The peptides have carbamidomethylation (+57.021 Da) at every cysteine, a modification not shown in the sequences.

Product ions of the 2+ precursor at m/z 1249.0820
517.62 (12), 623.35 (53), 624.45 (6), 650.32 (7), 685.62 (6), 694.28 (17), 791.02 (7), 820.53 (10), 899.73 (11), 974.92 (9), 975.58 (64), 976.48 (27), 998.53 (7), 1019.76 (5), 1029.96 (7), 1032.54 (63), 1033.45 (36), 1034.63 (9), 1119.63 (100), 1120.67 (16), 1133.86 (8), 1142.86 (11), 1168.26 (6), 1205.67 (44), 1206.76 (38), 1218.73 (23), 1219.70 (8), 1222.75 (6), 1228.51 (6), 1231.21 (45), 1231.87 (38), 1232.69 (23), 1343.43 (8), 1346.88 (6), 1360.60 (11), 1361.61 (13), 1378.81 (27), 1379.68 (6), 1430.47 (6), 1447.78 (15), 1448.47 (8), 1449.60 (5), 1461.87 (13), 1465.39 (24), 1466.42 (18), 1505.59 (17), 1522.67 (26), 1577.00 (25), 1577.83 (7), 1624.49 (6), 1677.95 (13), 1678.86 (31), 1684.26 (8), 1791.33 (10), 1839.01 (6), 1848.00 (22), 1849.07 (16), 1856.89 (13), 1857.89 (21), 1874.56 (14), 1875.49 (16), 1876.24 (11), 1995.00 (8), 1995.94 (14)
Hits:
1. NVMSAFGLTDDQVSGPPSAPTEDR(+6): 0.99
Modifications: a heavy SILAC label on R24
Mass error: -1.6 ppm
Intensity explained: 59%
Backbone bonds with an ion: 13 of 23
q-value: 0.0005
Protein match: TFG protein (Tfg, Q9Z1A1)
Residues: 181-204
Organism: Mus musculus
Measured neutral mass: 2496.149 Da
Order taken from the database: N1-V2, M3-A5, G7-L8, P16-S18, P20-R24
Peaks accounted for: 623.35: y5 | 624.45: y5 13C | 650.32: b6 | 694.28: y6 | 820.53: b8 | 975.58: y9 | 976.48: y9 13C | 1019.76: b10-NH3 | 1032.54: y10 | 1033.45: y10 13C | 1119.63: y11 | 1120.67: y11 13C | 1142.86: y22^2 | 1218.73: y12 | 1219.70: y12 13C | 1346.88: y13 | 1360.60: b13-H2O | 1361.61: b13-NH3 | 1378.81: b13 | 1379.68: b13 13C | 1447.78: b14-H2O | 1461.87: y14 | 1522.67: b15 | 1577.00: y15 | 1577.83: y15 13C | 1677.95: y16 | 1848.00: y18 | 1849.07: y18 13C | 1856.89: b19-H2O | 1857.89: b19-NH3 | 1995.00: y19

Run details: The origin of the sample is Mus musculus. Sample conditions: strain: TtT/GF; material: cultured cells; silac mix: vehicle (light) and SB431542 TGFβ receptor I inhibitor (heavy); fraction: fraction 2. Enzyme used for proteolysis: trypsin. Instrument for these spectra: LTQ Orbitrap. Expect fragment mass errors of up to 0.5 m/z.